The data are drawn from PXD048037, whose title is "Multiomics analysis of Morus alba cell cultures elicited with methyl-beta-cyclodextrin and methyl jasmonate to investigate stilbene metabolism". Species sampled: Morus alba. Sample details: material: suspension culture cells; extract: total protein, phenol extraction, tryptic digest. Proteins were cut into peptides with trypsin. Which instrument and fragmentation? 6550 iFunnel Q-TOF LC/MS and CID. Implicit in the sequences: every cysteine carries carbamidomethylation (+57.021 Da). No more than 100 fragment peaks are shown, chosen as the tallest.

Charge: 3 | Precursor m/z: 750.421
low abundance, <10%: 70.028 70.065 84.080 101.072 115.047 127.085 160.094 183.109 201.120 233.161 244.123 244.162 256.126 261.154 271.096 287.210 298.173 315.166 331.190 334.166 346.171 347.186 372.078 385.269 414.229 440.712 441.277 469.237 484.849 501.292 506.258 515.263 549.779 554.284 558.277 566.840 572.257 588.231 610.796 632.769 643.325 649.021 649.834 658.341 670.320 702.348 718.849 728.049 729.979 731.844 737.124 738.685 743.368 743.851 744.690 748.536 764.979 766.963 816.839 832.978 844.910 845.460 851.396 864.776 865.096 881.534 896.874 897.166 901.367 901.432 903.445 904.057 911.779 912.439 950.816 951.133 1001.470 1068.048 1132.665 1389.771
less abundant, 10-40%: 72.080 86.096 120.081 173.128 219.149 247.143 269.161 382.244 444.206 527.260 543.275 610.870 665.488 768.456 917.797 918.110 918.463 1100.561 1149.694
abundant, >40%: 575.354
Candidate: VTGGEVGAASSLAPK(+43.01)IGPLGLSPK, 40% or none of these, 60%
Assigned peaks:
- 244.16: y2
- 768.46: y8
- 881.53: y9
- 441.28: y9²⁺
- 1149.69: y11
- 575.35: y11²⁺
- 610.87: y12²⁺
- 201.12: b2
- 315.17: b4
- 444.21: b5
- 543.28: b6
- 1100.56: b13
- 1132.67: y11-NH3
- 566.84: y11-NH3²⁺
- 183.11: b2-H2O
- 173.13: a2
- 298.17: int. LSP
- 382.24: int. PK(+43.01)I
- 70.07: immonium P
- 72.08: immonium V
- 84.08: immonium K-NH3
- 86.10: immonium L/I